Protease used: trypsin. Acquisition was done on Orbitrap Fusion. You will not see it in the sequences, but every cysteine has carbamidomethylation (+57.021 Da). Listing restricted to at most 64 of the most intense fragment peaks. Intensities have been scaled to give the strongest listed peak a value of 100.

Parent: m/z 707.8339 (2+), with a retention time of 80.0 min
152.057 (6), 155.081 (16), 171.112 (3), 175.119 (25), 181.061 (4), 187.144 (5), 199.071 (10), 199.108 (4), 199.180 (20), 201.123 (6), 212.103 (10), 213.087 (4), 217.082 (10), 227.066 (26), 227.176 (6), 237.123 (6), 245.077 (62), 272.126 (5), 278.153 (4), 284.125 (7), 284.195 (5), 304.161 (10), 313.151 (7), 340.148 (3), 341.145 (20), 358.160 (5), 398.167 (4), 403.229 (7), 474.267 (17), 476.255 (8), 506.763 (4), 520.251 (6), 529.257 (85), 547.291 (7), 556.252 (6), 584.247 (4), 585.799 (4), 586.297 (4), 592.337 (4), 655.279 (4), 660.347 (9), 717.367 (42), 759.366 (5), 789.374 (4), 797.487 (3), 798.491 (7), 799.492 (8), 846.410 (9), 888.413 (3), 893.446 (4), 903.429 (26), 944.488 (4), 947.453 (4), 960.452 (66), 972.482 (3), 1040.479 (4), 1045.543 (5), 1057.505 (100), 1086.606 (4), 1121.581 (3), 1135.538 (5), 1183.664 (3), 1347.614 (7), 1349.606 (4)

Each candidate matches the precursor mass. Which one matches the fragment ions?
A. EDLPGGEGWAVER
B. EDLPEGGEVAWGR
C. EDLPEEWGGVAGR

Option A. Counting the matched b and y ions gives 14 for A, 9 for B and 8 for C.

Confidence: 99%
Peak annotations: 175.119 [y1] | 304.161 [y2] | 403.229 [y3] | 474.267 [y4] | 660.347 [y5] | 717.367 [y6] | 846.410 [y7] | 903.429 [y8] | 960.452 [y9] | 1057.505 [y10] | 529.257 [y10++] | 585.799 [y11++] | 245.077 [b2] | 358.160 [b3] | 1040.479 [y10-NH3] | 520.251 [y10-H2O++] | 227.066 [b2-H2O] | 340.148 [b3-H2O] | 217.082 [a2] | 155.081 [internal-PG] | 171.112 [internal-AV] | 212.103 [internal-PGG] | 341.145 [internal-PGGE] | 398.167 [internal-PGGEG] | 584.247 [internal-PGGEGW] | 586.297 [y11++ isotope]
Probable second peptide in the scan: IIGVTSDDRVAAYPDAPTMK/3 at m/z 707.36, with 227.176 [b2] | 278.153 [y2] | 284.195 [b3] | 476.255 [y4] | 547.291 [y5] | 759.366 [y7]